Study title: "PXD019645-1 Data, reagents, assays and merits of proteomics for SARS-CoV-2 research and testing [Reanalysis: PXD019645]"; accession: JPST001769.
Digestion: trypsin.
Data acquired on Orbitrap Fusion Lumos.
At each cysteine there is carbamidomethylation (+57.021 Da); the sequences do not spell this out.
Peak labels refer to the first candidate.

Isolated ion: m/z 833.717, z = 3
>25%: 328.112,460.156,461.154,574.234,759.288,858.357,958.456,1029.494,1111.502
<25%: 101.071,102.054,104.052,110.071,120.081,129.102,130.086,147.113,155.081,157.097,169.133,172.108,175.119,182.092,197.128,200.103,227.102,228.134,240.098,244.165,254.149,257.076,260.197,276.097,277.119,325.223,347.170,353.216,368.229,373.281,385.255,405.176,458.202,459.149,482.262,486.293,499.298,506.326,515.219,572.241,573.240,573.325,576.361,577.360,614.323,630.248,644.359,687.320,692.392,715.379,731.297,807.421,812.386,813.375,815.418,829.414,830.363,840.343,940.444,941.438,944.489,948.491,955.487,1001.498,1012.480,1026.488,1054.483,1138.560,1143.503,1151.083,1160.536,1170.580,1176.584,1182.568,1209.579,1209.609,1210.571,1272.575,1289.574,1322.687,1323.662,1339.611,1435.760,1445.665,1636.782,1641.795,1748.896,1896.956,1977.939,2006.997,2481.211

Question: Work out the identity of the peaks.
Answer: 858.357 -> b7+, 759.288 -> b6+, 1111.502 -> b10+, 1029.494 -> y9+, 958.456 -> y8+, 499.298 -> y4+, 1160.536 -> y10+, 830.363 -> a7+, 254.149 -> int PVG, 1289.574 -> y11+, 829.414 -> y7+, 1054.483 -> b9+, 385.255 -> y3+, 630.248 -> b5+, 482.262 -> int PVGVE, 1339.611 -> b12+, 1026.488 -> a9+, 1210.571 -> b11+, 715.379 -> y6+, 1445.665 -> y13+, 175.119 -> y1+, 1182.568 -> a11+, 614.323 -> y5+, 353.216 -> int VPVG, 941.438 -> y8-NH3+, 515.219 -> b4+, 840.343 -> b7-H2O+, 1641.795 -> y15+, 812.386 -> y7-NH3+, 102.054 -> Imm-E, 368.229 -> y3-NH3+, 1143.503 -> y10-NH3+, 940.444 -> y8-H2O+, 104.052 -> Imm-M, 731.297 -> a6+

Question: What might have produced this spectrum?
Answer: RNEDDEVPVGVEMAENTDNPLR
Match confidence: 0.99